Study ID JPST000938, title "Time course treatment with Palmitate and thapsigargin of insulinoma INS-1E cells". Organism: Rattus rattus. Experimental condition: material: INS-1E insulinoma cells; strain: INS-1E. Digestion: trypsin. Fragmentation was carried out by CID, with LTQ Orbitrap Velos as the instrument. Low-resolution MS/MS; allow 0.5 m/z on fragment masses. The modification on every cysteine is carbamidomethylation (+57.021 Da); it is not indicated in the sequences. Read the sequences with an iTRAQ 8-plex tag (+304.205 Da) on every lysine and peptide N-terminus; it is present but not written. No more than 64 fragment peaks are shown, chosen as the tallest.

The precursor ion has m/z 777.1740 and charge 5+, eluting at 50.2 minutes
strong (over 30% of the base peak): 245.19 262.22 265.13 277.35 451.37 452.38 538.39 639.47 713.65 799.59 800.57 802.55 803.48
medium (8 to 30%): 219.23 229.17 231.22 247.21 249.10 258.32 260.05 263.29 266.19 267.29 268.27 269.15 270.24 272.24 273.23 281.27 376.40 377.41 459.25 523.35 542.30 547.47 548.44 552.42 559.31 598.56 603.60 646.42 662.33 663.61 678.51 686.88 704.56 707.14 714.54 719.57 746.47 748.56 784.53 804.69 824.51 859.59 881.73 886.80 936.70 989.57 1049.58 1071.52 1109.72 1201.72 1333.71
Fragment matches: 262.22 b2(2+), 376.40 b1, 451.37 y1, 523.35 b2, 538.39 y2, 639.47 y3, 784.53 y4-H2O, 799.59 b4, 800.57 b4 13C, 802.55 y4, 803.48 y4 13C, 859.59 y12(2+), 1071.52 b7
Best candidate: AM[+15.9949]FESQGEDELTPFDM[+15.9949]SIQCIQSVYTSK
Estimated probability: 90%
Calculated monoisotopic mass: 3880.8307 Da
Precursor mass error: +0.8 ppm
Share of listed intensity explained: 33%
Cleavages seen: 9 of 27
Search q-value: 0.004
Observed mass: 3880.834 Da